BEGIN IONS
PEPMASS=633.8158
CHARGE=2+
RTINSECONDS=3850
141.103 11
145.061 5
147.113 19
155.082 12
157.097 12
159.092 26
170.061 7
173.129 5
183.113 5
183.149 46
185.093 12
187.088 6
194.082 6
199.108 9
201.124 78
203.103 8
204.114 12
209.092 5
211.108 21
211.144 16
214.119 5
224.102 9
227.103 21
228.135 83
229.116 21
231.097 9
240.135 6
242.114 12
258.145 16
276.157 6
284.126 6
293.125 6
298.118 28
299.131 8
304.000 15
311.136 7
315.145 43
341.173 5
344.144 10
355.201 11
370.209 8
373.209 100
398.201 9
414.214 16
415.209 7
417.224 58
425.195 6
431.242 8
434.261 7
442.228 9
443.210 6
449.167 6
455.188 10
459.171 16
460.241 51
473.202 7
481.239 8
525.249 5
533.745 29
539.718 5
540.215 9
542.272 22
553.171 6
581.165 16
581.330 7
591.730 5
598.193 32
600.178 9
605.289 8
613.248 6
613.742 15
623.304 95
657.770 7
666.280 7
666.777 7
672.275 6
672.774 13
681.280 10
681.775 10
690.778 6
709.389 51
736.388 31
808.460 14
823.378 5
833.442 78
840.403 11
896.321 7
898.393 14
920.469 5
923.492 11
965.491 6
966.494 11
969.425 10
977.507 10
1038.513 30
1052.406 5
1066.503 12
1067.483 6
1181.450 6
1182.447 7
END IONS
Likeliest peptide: DLDDVGAFSTVK
Confidence: uncertain, 50%
Other possibilities: DIDDVGAFSTVK (uncertain, 50%)
Leucine and isoleucine cannot be told apart here.
Measured neutral mass: 1265.617 Da
Labelled peaks, assuming the first:
| m/z | ion |
|---|---|
| 147.11 | y1 |
| 201.12 | a2 |
| 211.11 | b2-H2O |
| 229.12 | b2 |
| 344.14 | b3 |
| 355.20 | y7²⁺ |
| 434.26 | y4 |
| 459.17 | b4 |
| 581.33 | y5 |
| 709.39 | y7 |
| 808.46 | y8 |
| 923.49 | y9 |
| 1038.51 | y10 |

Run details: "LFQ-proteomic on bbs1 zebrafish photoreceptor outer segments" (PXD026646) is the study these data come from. Source organism: Danio rerio. The sample: material: photoreceptor outer segments (retina); genotype: wild type sibling; time: adult, 5 months; extract: sucrose gradient enriched outer segments. Proteins were proteolysed with trypsin. Tandem mass spectra were obtained on Q Exactive HF by means of HCD fragmentation.